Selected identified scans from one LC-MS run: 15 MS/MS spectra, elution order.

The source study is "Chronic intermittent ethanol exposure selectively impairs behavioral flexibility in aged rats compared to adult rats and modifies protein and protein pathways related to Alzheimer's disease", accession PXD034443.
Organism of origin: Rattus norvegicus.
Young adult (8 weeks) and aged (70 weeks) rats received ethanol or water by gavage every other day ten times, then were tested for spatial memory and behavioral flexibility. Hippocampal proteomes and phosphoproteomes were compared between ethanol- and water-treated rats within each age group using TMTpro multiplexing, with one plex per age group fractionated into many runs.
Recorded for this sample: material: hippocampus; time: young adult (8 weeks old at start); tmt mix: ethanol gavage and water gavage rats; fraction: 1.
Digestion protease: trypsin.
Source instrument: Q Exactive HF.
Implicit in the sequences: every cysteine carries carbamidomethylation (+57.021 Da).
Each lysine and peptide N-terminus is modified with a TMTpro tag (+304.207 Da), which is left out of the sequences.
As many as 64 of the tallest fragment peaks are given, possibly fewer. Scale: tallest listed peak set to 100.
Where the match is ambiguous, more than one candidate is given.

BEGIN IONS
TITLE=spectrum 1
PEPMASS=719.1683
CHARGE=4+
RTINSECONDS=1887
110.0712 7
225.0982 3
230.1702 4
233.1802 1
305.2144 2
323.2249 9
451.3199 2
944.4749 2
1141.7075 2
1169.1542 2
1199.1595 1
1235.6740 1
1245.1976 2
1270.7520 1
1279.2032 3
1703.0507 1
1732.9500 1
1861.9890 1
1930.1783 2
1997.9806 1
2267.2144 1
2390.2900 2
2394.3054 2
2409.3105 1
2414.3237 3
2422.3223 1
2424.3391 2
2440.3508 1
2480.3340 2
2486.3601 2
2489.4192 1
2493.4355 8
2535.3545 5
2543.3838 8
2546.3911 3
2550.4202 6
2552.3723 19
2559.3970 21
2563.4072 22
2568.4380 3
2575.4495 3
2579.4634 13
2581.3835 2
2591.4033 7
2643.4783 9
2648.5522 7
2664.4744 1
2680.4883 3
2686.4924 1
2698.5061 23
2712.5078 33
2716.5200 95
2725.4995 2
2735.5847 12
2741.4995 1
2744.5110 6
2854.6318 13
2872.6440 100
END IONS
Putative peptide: HSGASAEVQKEEEKK
Posterior probability: 90%
Protein: DnaJ homolog subfamily C member 7 (Dnajc7, A0A0G2K435) | Observed mass: 2872.644 Da
Peak assignments: 110.0712 [immonium H]; 1930.1783 [y8]; 305.2144 [tag ion]; 1141.7075 [y4]; 451.3199 [y1]; 944.4749 [b7]; 1732.9500 [b11]; 1270.7520 [y5]; 1703.0507 [y6]; 1861.9890 [b12]

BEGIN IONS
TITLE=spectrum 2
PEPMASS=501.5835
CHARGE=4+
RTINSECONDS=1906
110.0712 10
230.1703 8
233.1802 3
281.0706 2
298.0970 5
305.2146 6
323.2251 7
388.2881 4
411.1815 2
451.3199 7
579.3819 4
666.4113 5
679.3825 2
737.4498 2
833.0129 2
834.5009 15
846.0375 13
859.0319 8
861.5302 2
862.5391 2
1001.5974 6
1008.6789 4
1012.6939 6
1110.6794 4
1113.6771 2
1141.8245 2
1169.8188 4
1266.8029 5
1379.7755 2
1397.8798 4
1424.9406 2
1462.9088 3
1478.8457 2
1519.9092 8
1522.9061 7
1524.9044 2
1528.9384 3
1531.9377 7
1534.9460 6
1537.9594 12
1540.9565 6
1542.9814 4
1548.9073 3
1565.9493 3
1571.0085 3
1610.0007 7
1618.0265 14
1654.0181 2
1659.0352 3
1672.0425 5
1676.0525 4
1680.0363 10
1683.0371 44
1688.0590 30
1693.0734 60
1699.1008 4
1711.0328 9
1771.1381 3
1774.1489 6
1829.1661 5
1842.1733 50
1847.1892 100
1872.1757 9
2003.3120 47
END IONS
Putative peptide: KKPASQK
Posterior probability: 90%
Protein: Transcription initiation factor IIE subunit beta (Gtf2e2, D3ZCP9) | Observed mass: 2002.305 Da
Peak assignments: 2003.3120 [parent]; 834.5009 [y5]; 451.3199 [y1]; 305.2146 [tag ion]; 666.4113 [y3]; 1266.8029 [y6]; 1169.8188 [b2]; 579.3819 [y2]; 1424.9406 [b5]; 1141.8245 [a2]; 737.4498 [y4]

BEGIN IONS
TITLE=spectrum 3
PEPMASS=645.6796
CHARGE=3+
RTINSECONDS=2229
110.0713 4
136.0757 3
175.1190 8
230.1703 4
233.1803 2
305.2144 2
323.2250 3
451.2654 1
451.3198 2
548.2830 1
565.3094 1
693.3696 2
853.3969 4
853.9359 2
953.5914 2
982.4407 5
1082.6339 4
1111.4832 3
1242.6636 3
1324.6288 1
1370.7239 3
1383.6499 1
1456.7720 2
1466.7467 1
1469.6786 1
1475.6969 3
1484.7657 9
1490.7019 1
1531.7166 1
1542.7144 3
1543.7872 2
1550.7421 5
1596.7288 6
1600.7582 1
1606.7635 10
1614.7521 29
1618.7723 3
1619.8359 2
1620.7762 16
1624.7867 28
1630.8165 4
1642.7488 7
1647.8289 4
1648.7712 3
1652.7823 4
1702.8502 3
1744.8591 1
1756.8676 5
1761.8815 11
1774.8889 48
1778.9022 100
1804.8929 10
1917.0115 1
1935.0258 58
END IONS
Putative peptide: SKEECQNYIR
Posterior probability: 90%
Protein: Semaphorin-5A (Sema5a, D3ZTD8) | Observed mass: 1934.017 Da
Peak assignments: 1935.0258 [parent]; 1484.7657 [b7]; 175.1190 [y1]; 982.4407 [y7]; 853.3969 [y6]; 1082.6339 [b4]; 1647.8289 [b8]; 1630.8165 [b8-NH3]; 1370.7239 [b6]; 136.0757 [immonium Y]; 1111.4832 [y8]; 1242.6636 [b5]; 305.2144 [tag ion]; 1619.8359 [a8]; 953.5914 [b3]; 693.3696 [y5]; 1543.7872 [y9]; 1456.7720 [a7]; 565.3094 [y4]; 1466.7467 [b7-H2O]; 451.2654 [y3]; 548.2830 [y4-NH3]

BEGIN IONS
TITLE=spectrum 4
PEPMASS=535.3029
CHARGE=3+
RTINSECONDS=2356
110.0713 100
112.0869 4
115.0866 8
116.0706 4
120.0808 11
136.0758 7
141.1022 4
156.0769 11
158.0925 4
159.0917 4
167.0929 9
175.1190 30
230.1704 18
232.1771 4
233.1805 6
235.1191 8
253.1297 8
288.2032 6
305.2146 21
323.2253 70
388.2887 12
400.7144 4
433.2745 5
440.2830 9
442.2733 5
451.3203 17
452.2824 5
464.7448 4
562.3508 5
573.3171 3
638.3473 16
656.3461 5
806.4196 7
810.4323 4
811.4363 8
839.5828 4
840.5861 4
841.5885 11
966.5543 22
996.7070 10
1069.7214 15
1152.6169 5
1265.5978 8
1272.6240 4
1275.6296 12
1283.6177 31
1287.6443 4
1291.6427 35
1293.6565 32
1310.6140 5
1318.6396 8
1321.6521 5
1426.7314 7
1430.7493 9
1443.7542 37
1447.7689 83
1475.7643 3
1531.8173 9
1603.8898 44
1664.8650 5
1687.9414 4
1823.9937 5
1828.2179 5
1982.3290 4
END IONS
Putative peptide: FADTEKER
Posterior probability: 85%
Observed mass: 1602.887 Da
Peak assignments: 1603.8898 [parent]; 175.1190 [y1]; 966.5543 [y5]; 305.2146 [tag ion]; 638.3473 [b3]; 120.0808 [immonium F]; 452.2824 [b1]; 1152.6169 [y7]; 112.0869 [immonium R-NH3]; 158.0925 [y1-NH3]

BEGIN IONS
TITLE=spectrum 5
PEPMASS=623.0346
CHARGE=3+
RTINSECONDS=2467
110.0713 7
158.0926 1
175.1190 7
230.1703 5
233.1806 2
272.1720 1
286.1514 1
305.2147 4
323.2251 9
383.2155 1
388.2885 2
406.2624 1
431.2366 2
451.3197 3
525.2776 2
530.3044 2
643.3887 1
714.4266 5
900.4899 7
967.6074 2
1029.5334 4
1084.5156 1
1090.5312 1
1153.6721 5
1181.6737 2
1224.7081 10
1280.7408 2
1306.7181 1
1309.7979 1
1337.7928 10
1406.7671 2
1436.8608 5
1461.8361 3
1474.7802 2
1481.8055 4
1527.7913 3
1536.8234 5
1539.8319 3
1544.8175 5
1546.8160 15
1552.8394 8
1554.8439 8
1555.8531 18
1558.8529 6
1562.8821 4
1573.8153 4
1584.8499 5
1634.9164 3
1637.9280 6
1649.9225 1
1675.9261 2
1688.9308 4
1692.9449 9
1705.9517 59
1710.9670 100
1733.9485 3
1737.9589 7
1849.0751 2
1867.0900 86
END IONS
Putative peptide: TKEGEALVQQR
Posterior probability: 99%
Observed mass: 1866.082 Da
Peak assignments: 1867.0900 [parent]; 1337.7928 [b7]; 1224.7081 [b6]; 900.4899 [y8]; 175.1190 [y1]; 1436.8608 [b8]; 714.4266 [y6]; 1153.6721 [b5]; 305.2147 [tag ion]; 1029.5334 [y9]; 1461.8361 [y10]; 967.6074 [b3]; 530.3044 [y4]; 431.2366 [y3]; 158.0926 [y1-NH3]; 406.2624 [b1]; 1309.7979 [a7]; 286.1514 [y2-NH3]; 643.3887 [y5]

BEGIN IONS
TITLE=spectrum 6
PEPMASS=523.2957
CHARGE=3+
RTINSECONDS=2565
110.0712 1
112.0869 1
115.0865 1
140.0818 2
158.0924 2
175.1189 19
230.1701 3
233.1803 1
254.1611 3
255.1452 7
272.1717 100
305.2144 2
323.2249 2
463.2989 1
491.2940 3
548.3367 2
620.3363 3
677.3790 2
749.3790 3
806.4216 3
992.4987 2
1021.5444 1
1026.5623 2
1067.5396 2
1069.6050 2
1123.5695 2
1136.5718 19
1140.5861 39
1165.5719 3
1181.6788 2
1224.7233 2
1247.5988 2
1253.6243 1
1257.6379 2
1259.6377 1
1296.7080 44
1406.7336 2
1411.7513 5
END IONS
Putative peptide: WEEKDPR
Posterior probability: 99%
Protein: NADH dehydrogenase [ubiquinone] 1 alpha subcomplex subunit 8 (Ndufa8, F7EXQ7) | Observed mass: 1566.865 Da
Peak assignments: 272.1717 [y2]; 1296.7080 [b5]; 175.1189 [y1]; 255.1452 [y2-NH3]; 254.1611 [y2-H2O]; 620.3363 [b2]; 806.4216 [int EEKD]; 491.2940 [b1]; 749.3790 [b3]; 305.2144 [tag ion]; 677.3790 [int EKD]; 158.0924 [y1-NH3]; 548.3367 [int KD]; 1181.6788 [b4]; 463.2989 [a1]; 112.0869 [immonium R-NH3]

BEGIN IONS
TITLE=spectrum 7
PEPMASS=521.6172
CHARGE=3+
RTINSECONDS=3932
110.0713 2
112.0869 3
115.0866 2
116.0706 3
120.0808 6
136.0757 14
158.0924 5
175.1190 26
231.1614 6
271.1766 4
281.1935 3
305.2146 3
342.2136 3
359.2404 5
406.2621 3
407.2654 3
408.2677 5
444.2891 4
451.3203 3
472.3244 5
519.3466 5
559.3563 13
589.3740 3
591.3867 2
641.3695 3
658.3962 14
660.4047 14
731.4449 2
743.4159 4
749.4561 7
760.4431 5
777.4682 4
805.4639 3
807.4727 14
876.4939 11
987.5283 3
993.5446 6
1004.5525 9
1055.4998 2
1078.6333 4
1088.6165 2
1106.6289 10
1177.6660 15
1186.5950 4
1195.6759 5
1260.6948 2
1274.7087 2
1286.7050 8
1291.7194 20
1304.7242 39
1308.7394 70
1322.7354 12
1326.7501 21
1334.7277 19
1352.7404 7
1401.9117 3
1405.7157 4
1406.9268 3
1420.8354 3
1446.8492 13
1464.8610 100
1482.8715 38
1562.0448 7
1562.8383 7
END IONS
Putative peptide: RQS(+79.97)FTSLALR
Posterior probability: 99%
Observed mass: 1561.830 Da
Peak assignments: 175.1190 [y1]; 1177.6660 [b8-H3PO4]; 807.4727 [y7]; 658.3962 [b3-H3PO4]; 660.4047 [y6]; 559.3563 [y5]; 876.4939 [y8-H3PO4]; 1106.6289 [b7-H3PO4]; 1004.5525 [y9-H3PO4]; 1562.8383 [parent]; 231.1614 [b1(2+)]; 993.5446 [b6-H3PO4]; 120.0808 [immonium F]; 158.0924 [y1-NH3]; 359.2404 [y3]; 472.3244 [y4]; 271.1766 [y2-NH3]; 1186.5950 [b7-H2O]; 305.2146 [tag ion]; 112.0869 [immonium R-NH3]; 589.3740 [b2]; 805.4639 [b4-H3PO4]; 342.2136 [y3-NH3]

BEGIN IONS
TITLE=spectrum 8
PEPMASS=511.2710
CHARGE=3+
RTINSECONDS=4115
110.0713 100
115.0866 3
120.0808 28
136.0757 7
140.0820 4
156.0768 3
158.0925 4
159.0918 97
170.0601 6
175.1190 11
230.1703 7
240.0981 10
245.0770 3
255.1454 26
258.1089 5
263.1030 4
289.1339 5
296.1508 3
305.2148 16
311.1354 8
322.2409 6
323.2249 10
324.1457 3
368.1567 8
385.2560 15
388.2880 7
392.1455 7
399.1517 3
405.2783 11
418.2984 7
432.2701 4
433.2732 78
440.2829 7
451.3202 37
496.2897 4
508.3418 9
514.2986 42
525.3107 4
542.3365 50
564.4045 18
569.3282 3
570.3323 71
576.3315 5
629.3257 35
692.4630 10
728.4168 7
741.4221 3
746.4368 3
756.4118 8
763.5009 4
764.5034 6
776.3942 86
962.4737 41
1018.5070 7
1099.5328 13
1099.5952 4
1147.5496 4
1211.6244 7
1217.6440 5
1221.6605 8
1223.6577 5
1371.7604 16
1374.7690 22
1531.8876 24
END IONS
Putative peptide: QHWFDELPR
Posterior probability: 99%
Protein: Two pore calcium channel protein 1 (Tpcn1, Q9WTN5) | Observed mass: 1530.791 Da
Peak assignments: 110.0713 [immonium H]; 159.0918 [immonium W]; 776.3942 [y6]; 433.2732 [b1]; 570.3323 [b2]; 542.3365 [a2]; 514.2986 [y4]; 962.4737 [y7]; 629.3257 [y5]; 120.0808 [immonium F]; 255.1454 [y2-NH3]; 305.2148 [tag ion]; 385.2560 [y3]; 1099.5328 [y8]; 405.2783 [a1]; 175.1190 [y1]; 756.4118 [b3]; 392.1455 [int FDE]; 728.4168 [a3]; 1018.5070 [b5]; 158.0925 [y1-NH3]; 263.1030 [int FD]; 496.2897 [y4-H2O]; 1147.5496 [b6]; 324.1457 [int HW]; 296.1508 [int HW-CO]; 245.0770 [int DE]

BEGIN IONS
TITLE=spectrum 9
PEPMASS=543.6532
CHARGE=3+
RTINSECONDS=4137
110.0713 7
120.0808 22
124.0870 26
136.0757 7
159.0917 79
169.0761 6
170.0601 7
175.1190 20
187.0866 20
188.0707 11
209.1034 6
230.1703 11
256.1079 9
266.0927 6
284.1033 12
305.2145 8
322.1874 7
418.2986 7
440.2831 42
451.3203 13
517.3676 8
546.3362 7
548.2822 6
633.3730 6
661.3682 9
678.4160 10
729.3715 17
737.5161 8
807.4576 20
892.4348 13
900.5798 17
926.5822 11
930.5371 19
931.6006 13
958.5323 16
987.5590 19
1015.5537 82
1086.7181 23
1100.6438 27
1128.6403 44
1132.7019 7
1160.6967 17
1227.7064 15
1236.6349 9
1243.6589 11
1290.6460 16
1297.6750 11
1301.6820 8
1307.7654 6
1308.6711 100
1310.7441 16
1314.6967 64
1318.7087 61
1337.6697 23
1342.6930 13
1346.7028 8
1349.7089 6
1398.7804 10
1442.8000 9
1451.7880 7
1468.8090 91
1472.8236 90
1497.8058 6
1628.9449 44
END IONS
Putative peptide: KYPYFFR
Posterior probability: 90%
Protein: Gamma-aminobutyric acid type B receptor subunit 2 (Gabbr2, O88871) | Observed mass: 1627.938 Da
Peak assignments: 1628.9449 [parent]; 120.0808 [immonium F]; 175.1190 [y1]; 900.5798 [b2]; 1160.6967 [b4]; 729.3715 [y5]; 892.4348 [y6]; 305.2145 [tag ion]; 737.5161 [b1]; 1132.7019 [a4]; 322.1874 [y2]; 136.0757 [immonium Y]; 1307.7654 [b5]

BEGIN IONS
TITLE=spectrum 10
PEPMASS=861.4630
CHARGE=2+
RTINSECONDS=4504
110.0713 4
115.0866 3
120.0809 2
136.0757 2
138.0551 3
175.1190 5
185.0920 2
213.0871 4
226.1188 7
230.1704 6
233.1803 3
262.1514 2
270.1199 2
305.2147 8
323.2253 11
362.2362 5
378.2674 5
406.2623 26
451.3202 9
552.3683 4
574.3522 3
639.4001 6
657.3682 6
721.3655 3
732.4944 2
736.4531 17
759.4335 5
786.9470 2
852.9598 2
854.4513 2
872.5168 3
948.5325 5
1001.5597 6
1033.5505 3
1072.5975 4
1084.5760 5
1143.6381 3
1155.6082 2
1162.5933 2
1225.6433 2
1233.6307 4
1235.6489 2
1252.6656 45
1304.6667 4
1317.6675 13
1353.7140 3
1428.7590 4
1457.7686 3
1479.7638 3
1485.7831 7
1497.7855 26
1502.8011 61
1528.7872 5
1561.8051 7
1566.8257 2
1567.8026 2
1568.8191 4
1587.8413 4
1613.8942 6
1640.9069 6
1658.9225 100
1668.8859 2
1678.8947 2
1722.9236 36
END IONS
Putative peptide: TPAGQLEAALGM(+15.99)SR
Posterior probability: 90%
Protein: Exopolyphosphatase PRUNE1 (Prune1, Q6AYG3) | Observed mass: 1720.911 Da
Peak assignments: 1252.6656 [y13-CH4SO]; 406.2623 [b1]; 305.2147 [tag ion]; 657.3682 [y7-CH4SO]; 1001.5597 [b7]; 1084.5760 [y11-CH4SO]; 378.2674 [a1]; 175.1190 [y1]; 759.4335 [b5]; 1072.5975 [b8]; 1143.6381 [b9]; 721.3655 [y7]; 872.5168 [b6]; 574.3522 [b3]; 1155.6082 [y12-CH4SO]; 262.1514 [y2]

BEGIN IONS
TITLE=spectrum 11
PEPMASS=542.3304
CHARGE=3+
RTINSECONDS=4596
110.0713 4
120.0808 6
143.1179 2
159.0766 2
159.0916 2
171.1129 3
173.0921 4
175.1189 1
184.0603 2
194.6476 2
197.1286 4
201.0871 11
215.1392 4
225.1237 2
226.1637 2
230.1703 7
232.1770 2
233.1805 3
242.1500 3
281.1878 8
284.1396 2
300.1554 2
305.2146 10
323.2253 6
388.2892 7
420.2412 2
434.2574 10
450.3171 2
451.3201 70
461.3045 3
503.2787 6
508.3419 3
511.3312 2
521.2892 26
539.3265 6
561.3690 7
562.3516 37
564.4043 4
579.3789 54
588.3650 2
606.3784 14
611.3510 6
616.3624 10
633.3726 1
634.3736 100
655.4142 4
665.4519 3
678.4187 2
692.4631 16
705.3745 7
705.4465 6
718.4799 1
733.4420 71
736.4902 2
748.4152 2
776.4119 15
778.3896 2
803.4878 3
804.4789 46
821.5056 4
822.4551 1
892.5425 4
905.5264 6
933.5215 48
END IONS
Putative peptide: ESLVAEIQK
Posterior probability: 99%
Observed mass: 1623.969 Da
Peak assignments: 634.3736 [b3]; 733.4420 [b4]; 451.3201 [y1]; 579.3789 [y2]; 933.5215 [b6]; 804.4789 [b5]; 562.3516 [y2-NH3]; 521.2892 [b2]; 692.4631 [y3]; 606.3784 [a3]; 201.0871 [int AE]; 305.2146 [tag ion]; 434.2574 [b1]; 616.3624 [b3-H2O]; 561.3690 [y2-H2O]; 905.5264 [a6]; 705.4465 [a4]; 503.2787 [b2-H2O]; 821.5056 [y4]; 892.5425 [y5]; 173.0921 [int AE-CO]; 803.4878 [y4-H2O]; 242.1500 [int IQ]; 171.1129 [int VA]; 226.1637 [y1(2+)]; 143.1179 [int VA-CO]; 300.1554 [int VAE]

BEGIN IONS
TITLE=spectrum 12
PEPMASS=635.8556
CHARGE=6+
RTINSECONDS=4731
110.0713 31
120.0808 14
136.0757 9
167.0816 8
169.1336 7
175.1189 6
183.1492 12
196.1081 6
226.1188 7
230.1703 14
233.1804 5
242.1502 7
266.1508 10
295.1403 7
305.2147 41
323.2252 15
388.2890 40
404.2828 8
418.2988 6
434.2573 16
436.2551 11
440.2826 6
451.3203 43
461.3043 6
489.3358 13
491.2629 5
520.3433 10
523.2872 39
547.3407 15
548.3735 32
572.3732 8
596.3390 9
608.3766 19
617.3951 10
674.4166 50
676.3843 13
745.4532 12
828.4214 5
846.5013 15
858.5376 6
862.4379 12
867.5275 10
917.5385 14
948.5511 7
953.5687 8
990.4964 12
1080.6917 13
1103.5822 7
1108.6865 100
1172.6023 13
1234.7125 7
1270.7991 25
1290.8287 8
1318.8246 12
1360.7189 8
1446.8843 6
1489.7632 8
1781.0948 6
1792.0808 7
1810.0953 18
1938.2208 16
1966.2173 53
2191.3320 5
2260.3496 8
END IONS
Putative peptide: ELEKPIQSKPQS(+79.97)PVIQATAGS(+79.97)PK
Posterior probability: 95%
Protein: Brefeldin A-inhibited guanine nucleotide-exchange protein 2 (Arfgef2, Q7TSU1) | Observed mass: 3809.090 Da
Peak assignments: 1108.6865 [b4]; 1966.2173 [b9]; 674.4166 [y4-H3PO4]; 451.3203 [y1]; 305.2147 [tag ion]; 548.3735 [y2]; 434.2573 [b1]; 1938.2208 [a9]; 846.5013 [y6-H3PO4]; 547.3407 [b2]; 917.5385 [y7-H3PO4]; 1080.6917 [a4]; 676.3843 [b3]; 1318.8246 [b6]; 745.4532 [y5-H3PO4]; 617.3951 [y3-H3PO4]; 520.3433 [int SK]; 1290.8287 [a6]; 2260.3496 [b12-H3PO4]; 226.1188 [int PQ]; 242.1502 [int IQ]; 1446.8843 [b7]; 858.5376 [int PIQSK]; 2191.3320 [b11]

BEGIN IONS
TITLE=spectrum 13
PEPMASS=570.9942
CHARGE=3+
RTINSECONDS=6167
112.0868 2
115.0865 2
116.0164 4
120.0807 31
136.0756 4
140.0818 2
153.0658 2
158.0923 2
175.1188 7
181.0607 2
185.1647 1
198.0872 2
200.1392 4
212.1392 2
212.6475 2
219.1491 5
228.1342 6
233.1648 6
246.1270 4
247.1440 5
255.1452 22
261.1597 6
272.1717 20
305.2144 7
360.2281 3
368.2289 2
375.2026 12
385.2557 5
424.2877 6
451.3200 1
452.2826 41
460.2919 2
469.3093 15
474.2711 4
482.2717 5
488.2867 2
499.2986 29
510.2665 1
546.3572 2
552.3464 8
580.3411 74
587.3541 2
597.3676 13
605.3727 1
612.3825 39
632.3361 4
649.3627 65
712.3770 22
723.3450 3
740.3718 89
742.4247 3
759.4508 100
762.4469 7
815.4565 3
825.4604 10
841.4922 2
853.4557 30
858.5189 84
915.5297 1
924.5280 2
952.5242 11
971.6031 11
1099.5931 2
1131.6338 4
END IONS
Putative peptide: FQCIVFLNIPR
Posterior probability: 99%
Observed mass: 1709.961 Da
Peak assignments: 759.4508 [y6]; 740.3718 [b3]; 858.5189 [y7]; 580.3411 [b2]; 452.2826 [b1]; 612.3825 [y5]; 120.0807 [immonium F]; 853.4557 [b4]; 499.2986 [y4]; 255.1452 [y2-NH3]; 712.3770 [a3]; 272.1717 [y2]; 375.2026 [int FLN]; 952.5242 [b5]; 971.6031 [y8]; 825.4604 [a4]; 552.3464 [a2]; 305.2144 [tag ion]; 175.1188 [y1]; 233.1648 [int FL-CO]; 228.1342 [int LN]; 261.1597 [int FL]; 424.2877 [a1]; 385.2557 [y3]; 219.1491 [int VF-CO]; 247.1440 [int VF]; 482.2717 [y4-NH3]; 474.2711 [int VFLN]; 1131.6338 [y9]; 200.1392 [int LN-CO]; 723.3450 [b3-NH3]; 360.2281 [int IVF]; 742.4247 [y6-NH3]; 368.2289 [y3-NH3]; 488.2867 [int FLNI]; 1099.5931 [b6]; 158.0923 [y1-NH3]; 841.4922 [y7-NH3]; 112.0868 [immonium R-NH3]; 924.5280 [a5]

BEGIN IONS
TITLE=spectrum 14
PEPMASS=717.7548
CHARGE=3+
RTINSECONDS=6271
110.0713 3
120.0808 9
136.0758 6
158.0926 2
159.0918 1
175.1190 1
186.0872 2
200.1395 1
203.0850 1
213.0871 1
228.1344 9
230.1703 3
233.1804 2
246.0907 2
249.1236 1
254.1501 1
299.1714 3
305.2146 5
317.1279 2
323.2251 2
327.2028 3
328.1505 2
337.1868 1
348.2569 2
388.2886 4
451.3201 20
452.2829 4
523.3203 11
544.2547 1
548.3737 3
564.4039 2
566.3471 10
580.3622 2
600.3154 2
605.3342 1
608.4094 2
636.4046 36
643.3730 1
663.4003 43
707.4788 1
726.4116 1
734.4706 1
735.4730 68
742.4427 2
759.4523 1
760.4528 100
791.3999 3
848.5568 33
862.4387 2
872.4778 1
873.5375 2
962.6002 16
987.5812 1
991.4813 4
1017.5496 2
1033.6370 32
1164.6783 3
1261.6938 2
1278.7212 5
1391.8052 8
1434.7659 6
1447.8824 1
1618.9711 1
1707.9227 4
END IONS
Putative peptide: FAIVLNAMNLPPDK
Posterior probability: 99%
Protein: Formin-like 2 (Fmnl2, A0ABK0LBX3) | Observed mass: 2150.243 Da
Peak assignments: 760.4528 [y4]; 735.4730 [b4]; 663.4003 [y3]; 636.4046 [b3]; 848.5568 [b5]; 1033.6370 [b7]; 451.3201 [y1]; 962.6002 [b6]; 523.3203 [b2]; 566.3471 [y2]; 228.1344 [int LN]; 120.0808 [immonium F]; 1391.8052 [b10]; 305.2146 [tag ion]; 1278.7212 [b9]; 452.2829 [b1]; 1164.6783 [b8]; 299.1714 [int LNA]; 327.2028 [int VLN]; 317.1279 [int NAM]; 608.4094 [a3]; 186.0872 [int NA]; 246.0907 [int MN]; 873.5375 [y5]; 1261.6938 [b9-NH3]; 158.0926 [int NA-CO]; 742.4427 [y4-H2O]; 987.5812 [y6]; 707.4788 [a4]; 200.1395 [int LN-CO]; 203.0850 [int AM]; 213.0871 [int PD]

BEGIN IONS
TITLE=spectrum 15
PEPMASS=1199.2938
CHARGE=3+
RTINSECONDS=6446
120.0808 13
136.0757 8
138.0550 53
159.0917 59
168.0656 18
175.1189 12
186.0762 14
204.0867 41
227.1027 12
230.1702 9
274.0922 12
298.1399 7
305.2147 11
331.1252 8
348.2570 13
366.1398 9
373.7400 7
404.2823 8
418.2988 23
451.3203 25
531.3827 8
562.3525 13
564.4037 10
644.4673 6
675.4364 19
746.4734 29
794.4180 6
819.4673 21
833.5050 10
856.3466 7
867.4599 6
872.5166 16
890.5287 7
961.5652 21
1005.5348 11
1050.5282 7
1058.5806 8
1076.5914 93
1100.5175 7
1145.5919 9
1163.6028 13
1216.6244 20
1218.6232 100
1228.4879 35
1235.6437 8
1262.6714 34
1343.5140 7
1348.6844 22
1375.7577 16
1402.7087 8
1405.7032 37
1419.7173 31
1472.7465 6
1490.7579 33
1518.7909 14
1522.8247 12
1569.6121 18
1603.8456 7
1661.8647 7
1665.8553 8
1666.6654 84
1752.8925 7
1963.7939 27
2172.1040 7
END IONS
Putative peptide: LGSWAGEGTAGGAALGALSFLWPAGGAAATGGLGYR
Posterior probability: 90%
Protein: Immunity-related GTPase Q (Irgq, A0ABK0M2S5) | Observed mass: 3594.860 Da
Peak assignments: 1218.6232 [y14]; 159.0917 [immonium W]; 1490.7579 [b14]; 1419.7173 [b13]; 418.2988 [b1]; 1348.6844 [b12]; 819.4673 [b5]; 1216.6244 [b10-H2O]; 120.0808 [immonium F]; 1163.6028 [b9]; 562.3525 [b3]; 175.1189 [y1]; 1005.5348 [b7]; 305.2147 [tag ion]; 1145.5919 [b9-H2O]; 136.0757 [immonium Y]; 1050.5282 [y12]; 1603.8456 [b15]; 1472.7465 [b14-H2O]; 794.4180 [y8]